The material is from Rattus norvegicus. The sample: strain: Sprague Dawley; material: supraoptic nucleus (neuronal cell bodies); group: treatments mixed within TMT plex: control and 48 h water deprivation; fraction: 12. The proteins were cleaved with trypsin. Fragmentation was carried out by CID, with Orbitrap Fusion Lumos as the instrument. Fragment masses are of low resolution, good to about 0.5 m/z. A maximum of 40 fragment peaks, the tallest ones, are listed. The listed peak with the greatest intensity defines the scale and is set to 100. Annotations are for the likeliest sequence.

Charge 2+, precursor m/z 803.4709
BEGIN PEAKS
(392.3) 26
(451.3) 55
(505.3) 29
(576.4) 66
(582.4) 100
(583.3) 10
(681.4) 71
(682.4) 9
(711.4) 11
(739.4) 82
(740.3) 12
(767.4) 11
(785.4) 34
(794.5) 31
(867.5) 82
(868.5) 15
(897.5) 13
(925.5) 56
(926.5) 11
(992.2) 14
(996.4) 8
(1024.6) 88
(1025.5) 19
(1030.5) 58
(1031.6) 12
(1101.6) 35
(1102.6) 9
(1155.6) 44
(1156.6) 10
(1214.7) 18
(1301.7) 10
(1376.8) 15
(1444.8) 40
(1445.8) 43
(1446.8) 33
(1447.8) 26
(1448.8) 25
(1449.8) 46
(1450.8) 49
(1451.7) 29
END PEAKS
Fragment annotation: y1 = 451.3, y2 = 582.4, y3 = 681.4, y4 = 867.5, y5 = 1030.5, y6 = 1101.6, y7 = 1214.7, b1 = 392.3, b2 = 505.3, b3 = 576.4, b4 = 739.4, b5 = 925.5, b6 = 1024.6, b7 = 1155.6, a4 = 711.4, a5 = 897.5, prec-H2O++ = 794.5, y2 isotope = 583.3, y3 isotope = 682.4, b4 isotope = 740.3, y4 isotope = 868.5, b5 isotope = 926.5, b6 isotope = 1025.5, y5 isotope = 1031.6, y6 isotope = 1102.6, b7 isotope = 1156.6
Possible identities: {"[+304.2071]-SLAYWVMK[+304.2071]": 0.99}
Precursor mass error: +1.7 ppm
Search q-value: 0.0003
Protein match: Dmx-like 2 (Dmxl2, F1M3W5)
Location: 1800-1807
Neutral mass: 1604.927 Da
Stretches of unproven order: none